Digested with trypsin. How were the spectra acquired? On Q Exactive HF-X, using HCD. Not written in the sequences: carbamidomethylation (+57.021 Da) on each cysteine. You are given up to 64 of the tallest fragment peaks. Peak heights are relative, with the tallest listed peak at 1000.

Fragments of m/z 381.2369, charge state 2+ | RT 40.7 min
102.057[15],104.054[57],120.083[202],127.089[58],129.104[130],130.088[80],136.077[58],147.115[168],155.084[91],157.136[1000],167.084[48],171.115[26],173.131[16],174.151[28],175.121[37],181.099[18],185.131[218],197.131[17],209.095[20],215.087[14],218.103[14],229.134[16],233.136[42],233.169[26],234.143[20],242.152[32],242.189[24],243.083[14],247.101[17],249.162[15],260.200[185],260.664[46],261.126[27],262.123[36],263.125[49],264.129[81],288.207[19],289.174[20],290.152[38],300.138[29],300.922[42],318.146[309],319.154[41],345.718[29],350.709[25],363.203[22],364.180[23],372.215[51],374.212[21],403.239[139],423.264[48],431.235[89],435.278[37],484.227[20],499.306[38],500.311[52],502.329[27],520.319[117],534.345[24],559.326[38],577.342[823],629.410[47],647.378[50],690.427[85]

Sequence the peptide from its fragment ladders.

From precursor m/z 381.2369 and charge 2+, the neutral mass comes to 760.459 Da.

From the C-terminus, the y series, with water plus one proton (19.018) as its origin:
y1 147.115: +128.097 = K
y2 260.200: +113.085 = L/I
y3 423.264: +163.064 = Y
y4 520.319: +97.055 = P
y5 577.342: +57.023 = G
y6 690.427: +113.085 = L/I
The whole peptide (MH+) lies 71.04 above the last y ion, matching A

Series: b; read from: N-terminus; start: a proton (1.007):
b2 185.131: +184.124 = a gap (could be A + L/I, in either order)
b3 242.152: +57.021 = G

The spectrum is assigned to ALGPYLK, calculated mass 760.448 Da. Note that the steps do not separate L from I.

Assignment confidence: 0.99
Peaks accounted for: 127.089 -> GP-CO internal, 129.104 -> y1-H2O+, 130.088 -> y1-NH3+, 136.077 -> immonium Y, 147.115 -> y1+, 155.084 -> GP internal, 157.136 -> a2+, 171.115 -> LG internal, 185.131 -> b2+, 242.152 -> b3+, 242.189 -> y2-H2O+, 260.200 -> y2+, 260.664 -> y4++, 261.126 -> PY internal, 289.174 -> y5++, 345.718 -> y6++, 374.212 -> PYL internal, 423.264 -> y3+, 431.235 -> LGPY internal, 520.319 -> y4+, 577.342 -> y5+, 690.427 -> y6+